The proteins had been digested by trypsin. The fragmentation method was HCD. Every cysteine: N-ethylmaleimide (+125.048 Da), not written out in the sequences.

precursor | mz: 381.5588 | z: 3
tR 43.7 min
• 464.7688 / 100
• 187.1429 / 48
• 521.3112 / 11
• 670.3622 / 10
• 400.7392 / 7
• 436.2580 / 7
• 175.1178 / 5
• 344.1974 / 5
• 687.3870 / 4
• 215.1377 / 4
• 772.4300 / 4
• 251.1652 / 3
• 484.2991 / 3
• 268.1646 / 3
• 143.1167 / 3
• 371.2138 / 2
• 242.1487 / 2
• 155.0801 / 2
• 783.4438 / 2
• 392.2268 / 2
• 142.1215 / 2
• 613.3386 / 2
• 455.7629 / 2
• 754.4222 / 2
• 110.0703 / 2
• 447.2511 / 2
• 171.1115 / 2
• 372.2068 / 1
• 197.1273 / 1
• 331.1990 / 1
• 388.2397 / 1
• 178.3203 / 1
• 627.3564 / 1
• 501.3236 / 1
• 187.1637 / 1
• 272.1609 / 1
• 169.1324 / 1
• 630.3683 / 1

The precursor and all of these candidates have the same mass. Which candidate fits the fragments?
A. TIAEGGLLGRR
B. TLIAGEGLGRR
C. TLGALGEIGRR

TLGALGEIGRR, choice C.

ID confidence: 99%
Annotated peaks: 143.1167 [int LG-CO], 171.1115 [int LG], 175.1178 [y1], 187.1429 [a2], 197.1273 [b2-H2O], 215.1377 [b2], 242.1487 [int LGA], 251.1652 [y4^2+], 272.1609 [b3], 344.1974 [y6^2+], 371.2138 [y3-NH3], 388.2397 [y3], 392.2268 [y7-NH3^2+], 400.7392 [y7^2+], 436.2580 [y8^2+], 455.7629 [y9-H2O^2+], 464.7688 [y9^2+], 484.2991 [y4-NH3], 501.3236 [y4], 521.3112 [y10^2+], 613.3386 [y5-NH3], 630.3683 [y5], 670.3622 [y6-NH3], 687.3870 [y6], 783.4438 [y7-NH3]